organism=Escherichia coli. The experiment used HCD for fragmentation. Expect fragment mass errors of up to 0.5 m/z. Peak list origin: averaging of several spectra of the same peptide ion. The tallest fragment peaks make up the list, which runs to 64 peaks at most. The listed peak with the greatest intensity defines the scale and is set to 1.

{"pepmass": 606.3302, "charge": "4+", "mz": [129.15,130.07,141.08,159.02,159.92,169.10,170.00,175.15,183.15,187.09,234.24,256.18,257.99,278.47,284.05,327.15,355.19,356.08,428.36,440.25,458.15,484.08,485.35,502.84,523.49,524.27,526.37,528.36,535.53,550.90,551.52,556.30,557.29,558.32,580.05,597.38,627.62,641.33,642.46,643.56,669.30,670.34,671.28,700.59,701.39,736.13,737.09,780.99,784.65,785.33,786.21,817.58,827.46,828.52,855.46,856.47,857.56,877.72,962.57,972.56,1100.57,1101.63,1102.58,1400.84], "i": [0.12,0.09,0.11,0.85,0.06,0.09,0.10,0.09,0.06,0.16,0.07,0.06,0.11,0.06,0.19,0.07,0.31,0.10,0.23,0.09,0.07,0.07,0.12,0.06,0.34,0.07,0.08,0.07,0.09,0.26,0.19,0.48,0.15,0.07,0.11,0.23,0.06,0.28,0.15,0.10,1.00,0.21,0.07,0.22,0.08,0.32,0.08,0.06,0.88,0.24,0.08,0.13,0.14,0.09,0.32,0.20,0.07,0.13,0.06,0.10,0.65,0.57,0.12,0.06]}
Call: RAEQAIWPADALPGIRPQFASK
Probability: 0.90
Chemical formula: C110H172N32O30
Theoretical neutral mass: 2421.2917 Da
Protein match: Alpha-2-macroglobulin (yfhM, P76578)
Position in protein: 603-624
Organism: Escherichia coli
Residues whose order the peaks leave open: R1-Q4, D10-L12, P13-A20, S21-K22
Peak annotations: 234.24 y2, 1100.57 y10, 550.90 y10²⁺, 700.59 y13²⁺, 736.13 y14²⁺, 784.65 y15²⁺, 523.49 y15³⁺, 877.72 y16²⁺, 485.35 b4, 556.30 b5, 669.30 b6, 855.46 b7, 428.36 b7²⁺, 528.36 a5, 827.46 a7, 129.15 a1 or y1-H2O, 159.02 Imm-W, 557.29 b5 isotope, 670.34 b6 isotope, 856.47 b7 isotope, 1101.63 y10 isotope